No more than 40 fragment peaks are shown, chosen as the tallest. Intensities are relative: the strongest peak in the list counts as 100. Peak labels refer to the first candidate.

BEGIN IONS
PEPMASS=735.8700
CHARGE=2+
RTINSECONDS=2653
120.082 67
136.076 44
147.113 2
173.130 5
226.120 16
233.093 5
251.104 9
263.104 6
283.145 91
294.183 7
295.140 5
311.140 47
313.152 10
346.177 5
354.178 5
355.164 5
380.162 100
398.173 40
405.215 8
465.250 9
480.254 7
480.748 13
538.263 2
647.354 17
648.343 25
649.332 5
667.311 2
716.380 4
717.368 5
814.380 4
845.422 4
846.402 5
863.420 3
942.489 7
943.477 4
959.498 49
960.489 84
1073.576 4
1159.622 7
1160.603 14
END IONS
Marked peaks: y1 147.11; y2 294.18; y5 647.35; y7 863.42; y8 960.49; y8^2 480.75; y9 1073.58; y10 1160.60; b2 311.14; b3 398.17; y3-NH3 405.22; y6-H2O 716.38; y6-NH3 717.37; y7-H2O 845.42; y7-NH3 846.40; b3-H2O 380.16; a2 283.15; int(PQ) 226.12; int(YS-H2O) 233.09; int(YS) 251.10; int(SPQ-H2O) 295.14; int(SPQ) 313.15; int(PQQ) 354.18; int(PQ(+0.98)SPQQ) 667.31; imm(F) 120.08; imm(Y) 136.08
Top candidate: FYSLPQ(+0.98)SPQQFK
Confidence in the match: low
Alternatives: FYSLPQSPQ(+0.98)QFK (very low); FYSLPQSPQQ(+0.98)FK (very low)
These differ only in where the modification sits.
Protein match: Aspartate--tRNA ligase, mitochondrial (DARS2, Q6PI48) | Protein positions: 236-247 | Protein's organism: Homo sapiens | Observed mass: 1469.725 Da

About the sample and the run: The sample was sourced from Homo sapiens. Proteins were cut into peptides with trypsin. The spectra were recorded with HCD fragmentation.